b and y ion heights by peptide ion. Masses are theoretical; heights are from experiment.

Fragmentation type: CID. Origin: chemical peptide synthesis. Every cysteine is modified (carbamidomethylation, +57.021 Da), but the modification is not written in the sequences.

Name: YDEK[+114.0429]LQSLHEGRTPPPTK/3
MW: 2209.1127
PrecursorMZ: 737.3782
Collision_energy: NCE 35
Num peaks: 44
248.160 3 y2
279.098 12 b2
325.643 2 b4²⁺
345.213 5 y3
382.185 1 b5²⁺
398.737 2 y7²⁺
408.140 8 b3
427.248 19 y8²⁺
442.266 12 y4
446.214 1 b6²⁺
489.730 2 b7²⁺
491.769 14 y9²⁺
539.319 20 y5
546.272 3 b8²⁺
560.299 54 y10²⁺
616.841 19 y11²⁺
640.366 16 y6
650.278 29 b4
660.357 65 y12²⁺
679.323 19 b10²⁺
707.833 16 b11²⁺
724.386 76 y13²⁺
763.362 36 b5
780.928 100 y14²⁺
785.884 5 b12²⁺
796.468 2 y7
836.408 15 b13²⁺
853.489 11 y8
884.934 10 b14²⁺
891.421 15 b6
901.997 71 y15²⁺
933.461 12 b15²⁺
966.518 75 y16²⁺
978.453 15 b7
981.987 1 b16²⁺
982.532 17 y9
1024.032 60 y17²⁺
1032.511 27 b17²⁺
1091.537 7 b8
1119.591 4 y10
1228.596 5 b9
1319.707 1 y12
1357.638 4 b10
1671.808 2 b13

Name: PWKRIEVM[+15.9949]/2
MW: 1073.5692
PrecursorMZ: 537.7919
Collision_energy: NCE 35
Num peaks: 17
166.053 28 y1
265.122 38 y2
284.139 28 b2
394.164 3 y3
396.226 3 y6²⁺
405.735 13 b6²⁺
412.234 3 b3
455.269 100 b7²⁺
489.266 41 y7²⁺
507.248 15 y4
568.335 8 b4
663.349 18 y5
681.419 8 b5
791.444 69 y6
810.462 59 b6
909.531 69 b7
977.524 10 y7

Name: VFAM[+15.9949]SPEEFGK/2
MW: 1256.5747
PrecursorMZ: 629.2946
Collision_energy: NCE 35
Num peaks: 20
204.134 6 y2
247.144 25 b2
318.181 15 b3
351.203 16 y3
465.217 17 b4
470.708 6 y8²⁺
480.245 7 y4
506.226 59 y9²⁺
552.249 6 b5
579.760 48 y10²⁺
609.288 2 y5
706.341 47 y6
778.344 4 b7
793.373 71 y7
907.387 11 b8
940.408 34 y8
1011.445 100 y9
1054.455 13 b9
1111.476 3 b10
1158.514 3 y10

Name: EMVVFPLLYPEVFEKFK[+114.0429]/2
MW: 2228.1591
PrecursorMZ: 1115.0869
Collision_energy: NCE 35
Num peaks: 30
360.159 4 b3
408.224 8 y2
459.227 6 b4
536.319 10 y3
569.301 1 y8²⁺
606.296 11 b5
665.362 5 y4
703.348 1 b6
812.430 40 y5
816.432 5 b7
885.977 25 y13²⁺
911.499 15 y6
929.516 20 b8
935.511 11 y14²⁺
985.013 7 b16²⁺
1040.541 5 y7
1050.566 4 y16²⁺
1092.580 27 b9
1137.594 86 y8
1300.657 75 y9
1318.675 1 b11
1413.741 16 y10
1417.744 3 b12
1526.825 3 y11
1623.878 100 y12
1693.855 3 b14
1770.947 16 y13
1821.950 2 b15
1870.015 3 y14
1969.018 4 b16

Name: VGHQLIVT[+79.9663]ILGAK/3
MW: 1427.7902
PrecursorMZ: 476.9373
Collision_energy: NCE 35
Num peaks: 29
147.113 5 y1
211.611 3 b4²⁺
218.150 2 y2
251.173 2 y5²⁺
268.153 5 b5²⁺
275.171 13 y3
294.156 8 b3
324.695 12 b6²⁺
374.229 11 b7²⁺
388.255 38 y4
391.215 44 y7²⁺
422.215 3 b4
447.757 11 y8²⁺
464.736 10 b8²⁺
501.340 10 y5
504.299 2 y9²⁺
521.278 13 b9²⁺
535.299 11 b5
568.328 5 y10²⁺
577.820 100 b10²⁺
606.331 3 b11²⁺
636.857 3 y11²⁺
641.850 24 b12²⁺
648.383 29 b6
665.368 16 y12²⁺
682.354 18 y6
747.451 4 b7
781.422 24 y7
894.506 2 y8

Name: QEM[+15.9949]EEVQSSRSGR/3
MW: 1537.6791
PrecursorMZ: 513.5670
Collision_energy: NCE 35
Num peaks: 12
258.108 2 b2
281.656 5 y5²⁺
319.172 2 y3
325.172 36 y6²⁺
389.202 73 y7²⁺
438.736 100 y8²⁺
503.257 57 y9²⁺
567.779 54 y10²⁺
641.296 27 y11²⁺
663.229 1 b5
682.791 2 b12²⁺
705.818 4 y12²⁺

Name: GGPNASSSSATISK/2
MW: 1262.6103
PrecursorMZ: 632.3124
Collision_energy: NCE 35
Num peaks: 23
212.103 6 b3
234.145 10 y2
326.146 4 b4
347.229 6 y3
397.183 21 b5
448.277 12 y4
484.215 10 b6
519.314 6 y5
571.247 5 b7
575.291 87 y12²⁺
603.802 3 y13²⁺
606.346 14 y6
658.279 2 b8
693.378 22 y7
745.311 2 b9
780.410 42 y8
816.348 3 b10
867.442 100 y9
917.396 3 b11
938.479 19 y10
1030.480 11 b12
1052.522 4 y11
1117.512 3 b13

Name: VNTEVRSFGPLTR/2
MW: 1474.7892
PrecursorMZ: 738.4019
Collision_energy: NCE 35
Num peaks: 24
214.119 2 b2
276.167 4 y2
315.166 3 b3
444.209 6 b4
467.267 4 y8²⁺
486.303 15 y4
516.801 100 y9²⁺
543.277 28 b5
544.280 6 b10²⁺
581.322 5 y10²⁺
600.822 4 b11²⁺
631.846 24 y11²⁺
651.346 8 b12²⁺
688.868 8 y12²⁺
690.393 24 y6
699.378 23 b6
777.425 50 y7
786.410 6 b7
933.479 15 b8
990.500 21 b9
1087.553 3 b10
1200.637 17 b11
1262.685 4 y11
1301.685 19 b12

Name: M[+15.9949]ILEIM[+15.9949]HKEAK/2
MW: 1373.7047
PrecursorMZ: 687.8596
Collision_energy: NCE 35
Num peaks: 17
218.150 17 y2
261.127 17 b2
374.211 33 b3
475.287 17 y4
503.253 50 b4
557.800 50 y9²⁺
579.288 33 b9²⁺
612.346 33 y5
614.342 100 y10²⁺
616.337 17 b5
759.382 33 y6
872.466 33 y7
1001.508 50 y8
1028.527 17 b8
1114.593 67 y9
1157.569 33 b9
1228.606 17 b10

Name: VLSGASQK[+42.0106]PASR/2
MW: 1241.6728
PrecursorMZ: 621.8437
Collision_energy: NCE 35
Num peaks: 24
213.160 5 b2
262.151 4 y2
300.192 6 b3
333.188 3 y3
357.213 3 b4
408.222 7 y7²⁺
428.250 16 b5
430.241 100 y4
443.741 2 y8²⁺
472.251 3 y9²⁺
491.272 3 b10²⁺
515.767 66 y10²⁺
572.309 28 y11²⁺
600.346 48 y5
643.341 10 b7
728.405 21 y6
813.446 50 b8
815.437 64 y7
886.474 14 y8
910.499 3 b9
943.496 20 y9
981.536 5 b10
1030.528 38 y10
1068.568 7 b11